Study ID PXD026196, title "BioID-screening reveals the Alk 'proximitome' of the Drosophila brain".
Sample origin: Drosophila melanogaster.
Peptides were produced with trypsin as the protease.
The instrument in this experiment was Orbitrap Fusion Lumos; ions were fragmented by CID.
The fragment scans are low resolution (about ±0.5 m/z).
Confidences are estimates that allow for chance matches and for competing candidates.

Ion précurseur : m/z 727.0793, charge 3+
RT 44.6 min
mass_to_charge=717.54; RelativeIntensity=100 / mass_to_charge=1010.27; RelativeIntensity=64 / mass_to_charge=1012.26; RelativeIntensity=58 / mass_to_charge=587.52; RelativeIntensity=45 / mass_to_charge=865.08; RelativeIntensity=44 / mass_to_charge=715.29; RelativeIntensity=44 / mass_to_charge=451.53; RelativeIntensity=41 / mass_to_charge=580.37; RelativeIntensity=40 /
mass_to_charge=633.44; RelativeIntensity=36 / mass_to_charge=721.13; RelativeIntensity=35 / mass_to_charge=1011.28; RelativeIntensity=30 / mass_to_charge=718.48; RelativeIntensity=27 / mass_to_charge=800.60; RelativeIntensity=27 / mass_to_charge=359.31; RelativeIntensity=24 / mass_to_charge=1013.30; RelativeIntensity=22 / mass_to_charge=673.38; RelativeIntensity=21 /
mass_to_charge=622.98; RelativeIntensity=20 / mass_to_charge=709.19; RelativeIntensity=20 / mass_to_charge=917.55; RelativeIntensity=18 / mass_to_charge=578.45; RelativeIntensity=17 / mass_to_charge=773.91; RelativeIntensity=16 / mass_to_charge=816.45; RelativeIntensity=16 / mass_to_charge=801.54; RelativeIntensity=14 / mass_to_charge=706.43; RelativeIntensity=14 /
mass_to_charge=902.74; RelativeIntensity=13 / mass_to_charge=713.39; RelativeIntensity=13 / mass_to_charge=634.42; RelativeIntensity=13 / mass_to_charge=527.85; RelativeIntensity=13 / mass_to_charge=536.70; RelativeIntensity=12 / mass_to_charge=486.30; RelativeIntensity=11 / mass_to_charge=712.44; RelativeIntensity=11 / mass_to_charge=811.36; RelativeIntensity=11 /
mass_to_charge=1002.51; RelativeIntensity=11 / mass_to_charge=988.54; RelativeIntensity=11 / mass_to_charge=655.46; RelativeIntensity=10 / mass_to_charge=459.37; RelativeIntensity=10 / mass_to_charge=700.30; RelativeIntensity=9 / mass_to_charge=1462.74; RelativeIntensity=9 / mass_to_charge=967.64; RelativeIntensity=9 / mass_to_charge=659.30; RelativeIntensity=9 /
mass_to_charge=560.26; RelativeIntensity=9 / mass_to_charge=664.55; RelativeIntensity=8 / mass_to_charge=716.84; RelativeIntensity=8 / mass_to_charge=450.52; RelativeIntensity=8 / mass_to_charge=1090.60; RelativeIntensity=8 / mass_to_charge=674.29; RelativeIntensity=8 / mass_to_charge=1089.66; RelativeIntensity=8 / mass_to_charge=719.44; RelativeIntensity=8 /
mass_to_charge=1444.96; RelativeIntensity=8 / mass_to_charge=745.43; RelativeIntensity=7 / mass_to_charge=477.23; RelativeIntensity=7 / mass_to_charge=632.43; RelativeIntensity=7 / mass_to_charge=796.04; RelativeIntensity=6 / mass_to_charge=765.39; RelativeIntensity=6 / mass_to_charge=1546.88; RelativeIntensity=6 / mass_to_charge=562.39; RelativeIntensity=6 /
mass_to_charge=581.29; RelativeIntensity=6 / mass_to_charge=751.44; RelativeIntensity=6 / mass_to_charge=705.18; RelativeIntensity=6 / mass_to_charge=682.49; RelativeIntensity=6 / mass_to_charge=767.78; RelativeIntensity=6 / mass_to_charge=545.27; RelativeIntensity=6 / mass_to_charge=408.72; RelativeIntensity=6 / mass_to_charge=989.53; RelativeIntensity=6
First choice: [TMTpro]-SQLPATSTTATVHEK[TMTpro]
ID confidence: very high, 99%
Molecular formula: C82[13C]14H161N21[15N]4O31
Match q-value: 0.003
Protein match: Ankyrin 2, isoform U (Ank2, M9MRX4)
Location: 1723-1737
Organism: Drosophila melanogaster
Precursor neutral mass: 2178.216 Da
Assigned peaks:
mass_to_charge=717.54; RelativeIntensity=100; label=y3+ / mass_to_charge=1010.27; RelativeIntensity=64; label=? / mass_to_charge=1012.26; RelativeIntensity=58; label=? / mass_to_charge=587.52; RelativeIntensity=45; label=? / mass_to_charge=865.08; RelativeIntensity=44; label=b14++ / mass_to_charge=715.29; RelativeIntensity=44; label=? / mass_to_charge=451.53; RelativeIntensity=41; label=y1+ / mass_to_charge=580.37; RelativeIntensity=40; label=y2+ /
mass_to_charge=633.44; RelativeIntensity=36; label=b3+ / mass_to_charge=721.13; RelativeIntensity=35; label=p-H2O+++ / mass_to_charge=1011.28; RelativeIntensity=30; label=? / mass_to_charge=718.48; RelativeIntensity=27; label=y3+ isotope / mass_to_charge=800.60; RelativeIntensity=27; label=b13++ / mass_to_charge=359.31; RelativeIntensity=24; label=y3++ / mass_to_charge=1013.30; RelativeIntensity=22; label=? / mass_to_charge=673.38; RelativeIntensity=21; label=b11-H2O++ /
mass_to_charge=622.98; RelativeIntensity=20; label=b10-H2O++ / mass_to_charge=709.19; RelativeIntensity=20; label=? / mass_to_charge=917.55; RelativeIntensity=18; label=y5+ / mass_to_charge=578.45; RelativeIntensity=17; label=? / mass_to_charge=773.91; RelativeIntensity=16; label=y12++ / mass_to_charge=816.45; RelativeIntensity=16; label=y4+ / mass_to_charge=801.54; RelativeIntensity=14; label=? / mass_to_charge=706.43; RelativeIntensity=14; label=? /
mass_to_charge=902.74; RelativeIntensity=13; label=b6+ / mass_to_charge=713.39; RelativeIntensity=13; label=b4-NH3+ / mass_to_charge=634.42; RelativeIntensity=13; label=b3+ isotope / mass_to_charge=527.85; RelativeIntensity=13; label=? / mass_to_charge=536.70; RelativeIntensity=12; label=? / mass_to_charge=486.30; RelativeIntensity=11; label=b7-H2O++ / mass_to_charge=712.44; RelativeIntensity=11; label=b4-H2O+ / mass_to_charge=811.36; RelativeIntensity=11; label=? /
mass_to_charge=1002.51; RelativeIntensity=11; label=? / mass_to_charge=988.54; RelativeIntensity=11; label=y6+ / mass_to_charge=655.46; RelativeIntensity=10; label=? / mass_to_charge=459.37; RelativeIntensity=10; label=y5++ / mass_to_charge=700.30; RelativeIntensity=9; label=? / mass_to_charge=1462.74; RelativeIntensity=9; label=b12+ / mass_to_charge=967.64; RelativeIntensity=9; label=? / mass_to_charge=659.30; RelativeIntensity=9; label=? /
mass_to_charge=560.26; RelativeIntensity=9; label=? / mass_to_charge=664.55; RelativeIntensity=8; label=? / mass_to_charge=716.84; RelativeIntensity=8; label=? / mass_to_charge=450.52; RelativeIntensity=8; label=? / mass_to_charge=1090.60; RelativeIntensity=8; label=b8+ / mass_to_charge=674.29; RelativeIntensity=8; label=? / mass_to_charge=1089.66; RelativeIntensity=8; label=y7+ / mass_to_charge=719.44; RelativeIntensity=8; label=? /
mass_to_charge=1444.96; RelativeIntensity=8; label=b12-H2O+ / mass_to_charge=745.43; RelativeIntensity=7; label=? / mass_to_charge=477.23; RelativeIntensity=7; label=? / mass_to_charge=632.43; RelativeIntensity=7; label=? / mass_to_charge=796.04; RelativeIntensity=6; label=? / mass_to_charge=765.39; RelativeIntensity=6; label=? / mass_to_charge=1546.88; RelativeIntensity=6; label=y12+ / mass_to_charge=562.39; RelativeIntensity=6; label=y2-H2O+ /
mass_to_charge=581.29; RelativeIntensity=6; label=y2+ isotope / mass_to_charge=751.44; RelativeIntensity=6; label=? / mass_to_charge=705.18; RelativeIntensity=6; label=? / mass_to_charge=682.49; RelativeIntensity=6; label=b11++ / mass_to_charge=767.78; RelativeIntensity=6; label=? / mass_to_charge=545.27; RelativeIntensity=6; label=y7++ / mass_to_charge=408.72; RelativeIntensity=6; label=y4++ / mass_to_charge=989.53; RelativeIntensity=6; label=?